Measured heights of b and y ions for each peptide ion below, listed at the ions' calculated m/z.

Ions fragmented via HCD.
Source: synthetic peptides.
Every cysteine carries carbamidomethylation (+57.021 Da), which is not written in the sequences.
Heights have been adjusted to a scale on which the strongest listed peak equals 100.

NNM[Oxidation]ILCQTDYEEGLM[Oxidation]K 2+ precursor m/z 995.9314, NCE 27
147.113 [4] <y1+>
229.093 [16] <b2+>
294.148 [14] <y2+>
376.129 [100] <b3+>
464.254 [25] <y4+>
489.213 [48] <b4+>
593.296 [18] <y5+>
602.297 [20] <b5+>
722.339 [12] <y6+>
762.327 [5] <b6+>
881.888 [10] <y14++>
885.402 [18] <y7+>
1000.429 [14] <y8+>
1101.477 [32] <y9+>
1229.535 [33] <y10+>
1389.566 [87] <y11+>
1502.650 [75] <y12+>
1615.734 [22] <y13+>

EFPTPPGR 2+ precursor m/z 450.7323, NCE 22
175.119 [2] <y1+>
213.627 [10] <y4++>
277.118 [9] <b2+>
312.677 [100] <y6++>
329.193 [2] <y3+>
386.211 [2] <y7++>
426.246 [40] <y4+>
527.294 [7] <y5+>
624.346 [40] <y6+>

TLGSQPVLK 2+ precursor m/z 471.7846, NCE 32
147.113 [5] <y1+>
215.139 [21] <b2+>
260.197 [8] <y2+>
272.160 [2] <b3+>
421.261 [2] <y8++>
456.318 [35] <y4+>
584.377 [1] <y5+>
671.409 [7] <y6+>
728.430 [100] <y7+>
841.514 [3] <y8+>

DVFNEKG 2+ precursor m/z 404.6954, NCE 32
204.134 [69] <y2+>
215.103 [34] <b2+>
333.177 [32] <y3+>
447.220 [48] <y4+>
594.288 [100] <y5+>

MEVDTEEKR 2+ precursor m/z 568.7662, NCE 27
175.119 [8] <y1+>
261.090 [100] <b2+>
303.214 [19] <y2+>
331.677 [3] <y5++>
360.159 [13] <b3+>
389.190 [2] <y6++>
432.257 [7] <y3+>
438.725 [66] <y7++>
475.186 [8] <b4+>
503.246 [28] <y8++>
561.299 [8] <y4+>
576.233 [2] <b5+>
662.347 [33] <y5+>
705.276 [2] <b6+>
777.374 [67] <y6+>
834.319 [4] <b7+>
876.442 [97] <y7+>
1005.485 [25] <y8+>

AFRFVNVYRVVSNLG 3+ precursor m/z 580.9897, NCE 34
189.123 [5] <y2+>
375.214 [2] <b3+>
577.317 [6] <b9++>
621.351 [1] <b5+>
626.851 [5] <b10++>
676.385 [7] <b11++>
719.901 [12] <b12++>
735.394 [4] <b6+>
761.928 [3] <y13++>
776.923 [100] <b13++>
834.462 [2] <b7+>
907.500 [1] <y8+>

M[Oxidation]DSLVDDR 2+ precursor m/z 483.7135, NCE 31
175.119 [32] <y1+>
263.070 [72] <b2+>
290.146 [100] <y2+>
350.102 [24] <b3+>
405.173 [67] <y3+>
463.186 [6] <b4+>
504.241 [95] <y4+>
617.325 [60] <y5+>
677.281 [1] <b6+>
704.357 [95] <y6+>
819.384 [41] <y7+>

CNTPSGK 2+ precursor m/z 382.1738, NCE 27
147.113 [23] <y1+>
204.134 [38] <y2+>
275.081 [49] <b2+>
291.166 [40] <y3+>
376.129 [21] <b3+>
388.219 [100] <y4+>
489.267 [64] <y5+>
603.310 [34] <y6+>